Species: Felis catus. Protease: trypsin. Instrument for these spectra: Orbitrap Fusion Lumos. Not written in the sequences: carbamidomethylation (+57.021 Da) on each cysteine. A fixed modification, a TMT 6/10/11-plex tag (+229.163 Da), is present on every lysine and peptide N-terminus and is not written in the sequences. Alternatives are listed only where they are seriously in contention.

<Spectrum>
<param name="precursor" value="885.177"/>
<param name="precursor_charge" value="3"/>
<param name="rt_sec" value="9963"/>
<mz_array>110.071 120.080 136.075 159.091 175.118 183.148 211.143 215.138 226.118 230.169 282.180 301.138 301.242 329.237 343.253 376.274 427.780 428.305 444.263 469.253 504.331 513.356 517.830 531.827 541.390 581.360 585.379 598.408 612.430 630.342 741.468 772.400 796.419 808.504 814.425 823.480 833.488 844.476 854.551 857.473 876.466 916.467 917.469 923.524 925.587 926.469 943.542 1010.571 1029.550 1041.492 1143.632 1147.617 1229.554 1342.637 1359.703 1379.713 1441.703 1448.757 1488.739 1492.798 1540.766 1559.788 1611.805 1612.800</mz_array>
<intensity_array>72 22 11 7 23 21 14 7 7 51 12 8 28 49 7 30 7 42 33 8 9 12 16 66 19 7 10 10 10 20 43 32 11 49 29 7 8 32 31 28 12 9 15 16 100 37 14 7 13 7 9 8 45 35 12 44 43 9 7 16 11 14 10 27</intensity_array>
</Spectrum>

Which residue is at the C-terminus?
Arginine, symbol R.

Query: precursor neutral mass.
The m/z less the proton mass (1.00728), all multiplied by 3, is 2652.509 Da.

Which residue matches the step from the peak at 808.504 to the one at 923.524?
The residue mass of asparagine (N) with deamidation is 115.027, which matches the gap of 115.020.

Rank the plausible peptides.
{"IGIVELAHVLPTEEN(+0.98)FLLLFR": "almost certain, 98%"}

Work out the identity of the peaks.
175.12 y1 | 808.50 y6 | 923.52 y7 | 1379.71 y11 | 1492.80 y12 | 343.25 b1 | 513.36 b3 | 612.43 b4 | 741.47 b5 | 854.55 b6 | 925.59 b7 | 531.83 b8(2+) | 581.36 b9(2+) | 1147.62 y20-17(2+) | 110.07 imm. H | 120.08 imm. F | 230.17 whole tag

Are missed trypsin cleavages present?
The peptide contains none.